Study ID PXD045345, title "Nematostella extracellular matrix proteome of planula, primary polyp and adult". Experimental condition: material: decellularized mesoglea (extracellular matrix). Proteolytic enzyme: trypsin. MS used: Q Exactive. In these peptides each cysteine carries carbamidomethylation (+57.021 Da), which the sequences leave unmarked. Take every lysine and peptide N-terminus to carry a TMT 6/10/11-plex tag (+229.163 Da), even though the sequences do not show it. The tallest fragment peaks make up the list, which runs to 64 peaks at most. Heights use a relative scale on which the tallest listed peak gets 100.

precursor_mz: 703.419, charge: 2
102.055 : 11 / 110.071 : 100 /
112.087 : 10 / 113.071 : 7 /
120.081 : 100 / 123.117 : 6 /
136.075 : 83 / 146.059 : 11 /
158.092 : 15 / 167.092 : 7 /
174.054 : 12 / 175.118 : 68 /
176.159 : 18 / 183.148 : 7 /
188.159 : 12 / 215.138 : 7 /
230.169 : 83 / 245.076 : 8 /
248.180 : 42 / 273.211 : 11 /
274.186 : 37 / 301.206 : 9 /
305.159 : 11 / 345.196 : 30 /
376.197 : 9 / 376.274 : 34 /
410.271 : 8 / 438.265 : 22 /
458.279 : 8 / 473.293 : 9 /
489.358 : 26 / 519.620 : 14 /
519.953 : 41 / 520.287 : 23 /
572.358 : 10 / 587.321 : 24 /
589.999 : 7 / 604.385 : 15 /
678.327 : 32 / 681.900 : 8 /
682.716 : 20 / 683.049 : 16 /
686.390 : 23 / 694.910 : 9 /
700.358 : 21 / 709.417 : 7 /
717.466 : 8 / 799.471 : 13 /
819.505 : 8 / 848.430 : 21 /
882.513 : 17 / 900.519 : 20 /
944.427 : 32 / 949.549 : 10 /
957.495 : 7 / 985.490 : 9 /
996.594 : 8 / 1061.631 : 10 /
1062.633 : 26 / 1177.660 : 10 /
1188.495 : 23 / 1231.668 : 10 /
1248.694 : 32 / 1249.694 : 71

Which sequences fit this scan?
DLEVITIAFR (prob. 99%)

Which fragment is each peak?
175.118 [y1], 819.505 [y7], 1061.631 [y9], 345.196 [b1], 458.279 [b2], 587.321 [b3], 686.390 [b4], 799.471 [b5], 900.519 [b6], 158.092 [y1-NH3], 305.159 [y2-NH3], 376.197 [y3-NH3], 882.513 [b6-H2O], 102.055 [Imm-E], 112.087 [Imm-R-NH3], 120.081 [Imm-F], 230.169 [whole tag]

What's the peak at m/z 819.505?
The m/z 819.505 peak is y7, meaning the last 7 residues (VITIAFR), charge 1+.

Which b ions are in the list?
b1, b2, b3, b4, b5 and b6.